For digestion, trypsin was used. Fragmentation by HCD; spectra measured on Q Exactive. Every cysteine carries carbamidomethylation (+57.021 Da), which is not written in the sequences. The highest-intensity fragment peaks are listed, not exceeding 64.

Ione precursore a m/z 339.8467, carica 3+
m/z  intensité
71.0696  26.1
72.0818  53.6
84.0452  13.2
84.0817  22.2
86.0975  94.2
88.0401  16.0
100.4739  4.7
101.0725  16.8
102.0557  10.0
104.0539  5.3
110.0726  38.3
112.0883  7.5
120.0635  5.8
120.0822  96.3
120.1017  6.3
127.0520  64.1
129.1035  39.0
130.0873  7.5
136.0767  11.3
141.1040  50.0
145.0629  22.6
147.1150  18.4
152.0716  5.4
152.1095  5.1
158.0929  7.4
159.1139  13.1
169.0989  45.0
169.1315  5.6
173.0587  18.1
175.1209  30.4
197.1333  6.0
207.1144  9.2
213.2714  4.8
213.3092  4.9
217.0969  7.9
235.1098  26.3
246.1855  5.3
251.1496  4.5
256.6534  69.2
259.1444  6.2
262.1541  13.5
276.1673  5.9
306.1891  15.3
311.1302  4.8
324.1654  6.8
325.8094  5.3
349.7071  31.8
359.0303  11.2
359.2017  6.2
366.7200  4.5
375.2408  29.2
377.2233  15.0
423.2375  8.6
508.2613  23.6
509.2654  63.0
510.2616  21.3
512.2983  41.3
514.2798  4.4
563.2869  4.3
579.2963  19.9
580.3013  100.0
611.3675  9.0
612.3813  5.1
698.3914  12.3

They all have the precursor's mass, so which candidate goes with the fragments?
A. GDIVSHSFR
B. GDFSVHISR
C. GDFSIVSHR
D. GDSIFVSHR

B

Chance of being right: 0.99
Interpreted peaks:
- 175.12: y1
- 262.15: y2
- 375.24: y3
- 512.30: y4
- 256.65: y4++
- 611.37: y5
- 306.19: y5++
- 698.39: y6
- 349.71: y6++
- 423.24: y7++
- 173.06: b2
- 158.09: y1-NH3
- 145.06: a2
- 509.27: prec++
- 207.11: int FS-CO
- 235.11: int FS
- 72.08: Imm-V
- 86.10: Imm-L/I
- 88.04: Imm-D
- 110.07: Imm-H
- 112.09: Imm-R-NH3
- 120.08: Imm-F